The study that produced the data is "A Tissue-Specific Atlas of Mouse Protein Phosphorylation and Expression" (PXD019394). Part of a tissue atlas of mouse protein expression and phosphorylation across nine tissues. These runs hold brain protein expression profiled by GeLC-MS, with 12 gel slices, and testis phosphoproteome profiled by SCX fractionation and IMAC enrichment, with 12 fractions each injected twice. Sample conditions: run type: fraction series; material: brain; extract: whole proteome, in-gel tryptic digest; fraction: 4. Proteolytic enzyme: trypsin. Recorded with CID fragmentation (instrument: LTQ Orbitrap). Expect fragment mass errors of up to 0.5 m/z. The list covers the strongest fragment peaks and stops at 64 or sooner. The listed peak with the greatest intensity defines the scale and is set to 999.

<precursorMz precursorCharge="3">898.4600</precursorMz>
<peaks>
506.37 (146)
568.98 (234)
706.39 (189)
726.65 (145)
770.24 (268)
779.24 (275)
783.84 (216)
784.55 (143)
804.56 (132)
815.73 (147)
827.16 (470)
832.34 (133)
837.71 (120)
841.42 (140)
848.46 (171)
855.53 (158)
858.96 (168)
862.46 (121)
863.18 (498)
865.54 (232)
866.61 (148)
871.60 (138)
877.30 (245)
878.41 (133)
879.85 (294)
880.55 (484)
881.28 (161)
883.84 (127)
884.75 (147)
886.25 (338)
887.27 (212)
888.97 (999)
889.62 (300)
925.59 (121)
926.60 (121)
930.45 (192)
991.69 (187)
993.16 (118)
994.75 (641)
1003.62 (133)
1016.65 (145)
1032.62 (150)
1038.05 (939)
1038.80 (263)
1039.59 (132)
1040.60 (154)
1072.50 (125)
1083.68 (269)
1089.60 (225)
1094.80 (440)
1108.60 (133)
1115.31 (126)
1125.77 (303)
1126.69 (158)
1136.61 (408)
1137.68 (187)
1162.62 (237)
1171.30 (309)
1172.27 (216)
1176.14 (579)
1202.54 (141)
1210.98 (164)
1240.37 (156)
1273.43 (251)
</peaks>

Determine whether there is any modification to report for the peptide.
Yes. What should be reported: carbamidomethylation on C10.

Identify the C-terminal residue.
K = lysine.

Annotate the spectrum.
  855.53 y7
  926.60 y8
  1136.61 y10
  568.98 y10++
  994.75 y18++
  1038.05 y19++
  1094.80 y20++
  1176.14 y21++
  1240.37 y22++
  827.16 y22+++
  706.39 b6
  1108.60 b10
  884.75 b16++
  506.37 b4 or y4-H2O
  784.55 y21+++ or y14-H2O++
  930.45 y16++ or b9-H2O
  1137.68 y10 isotope

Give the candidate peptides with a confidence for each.
1. ITQYISGANC(+57.02)AHQLPIAEAMLTYK - 90%